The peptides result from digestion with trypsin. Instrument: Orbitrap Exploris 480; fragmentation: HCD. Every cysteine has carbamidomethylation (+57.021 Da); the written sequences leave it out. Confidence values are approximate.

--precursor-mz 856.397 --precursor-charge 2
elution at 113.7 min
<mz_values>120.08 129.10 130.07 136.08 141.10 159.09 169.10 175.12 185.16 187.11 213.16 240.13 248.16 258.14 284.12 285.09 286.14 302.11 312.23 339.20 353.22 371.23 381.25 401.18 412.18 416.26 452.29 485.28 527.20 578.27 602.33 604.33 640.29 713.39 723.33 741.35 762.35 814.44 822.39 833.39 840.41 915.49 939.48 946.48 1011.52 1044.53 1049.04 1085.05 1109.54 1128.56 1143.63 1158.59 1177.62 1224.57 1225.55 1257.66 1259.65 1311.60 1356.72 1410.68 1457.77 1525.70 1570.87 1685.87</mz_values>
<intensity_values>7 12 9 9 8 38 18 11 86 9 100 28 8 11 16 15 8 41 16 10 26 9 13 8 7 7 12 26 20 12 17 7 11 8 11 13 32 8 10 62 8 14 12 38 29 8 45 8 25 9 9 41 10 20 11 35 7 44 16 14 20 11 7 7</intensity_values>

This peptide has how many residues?
Number of residues: 15.

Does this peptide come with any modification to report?
No reportable modification.

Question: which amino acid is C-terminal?
Residue: arginine (R).

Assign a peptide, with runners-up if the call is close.
WDVSDYLACGEGIAR
P(correct): 90%

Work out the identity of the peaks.
833.39 is y8; 1311.60 is y12; 302.11 is b2; 946.48 is y9; 159.09 is Imm-W; 762.35 is y7; 1109.54 is y10; 1224.57 is y11; 602.33 is y6; 1410.68 is y13; 1525.70 is y14; 175.12 is y1; 136.08 is Imm-Y; 401.18 is b3; 416.26 is y4

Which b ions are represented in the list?
b2 and b3.

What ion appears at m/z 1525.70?
You are looking at y14 at m/z 1525.70, which corresponds to the last 14 residues (DVSDYLACGEGIAR), charge 1+.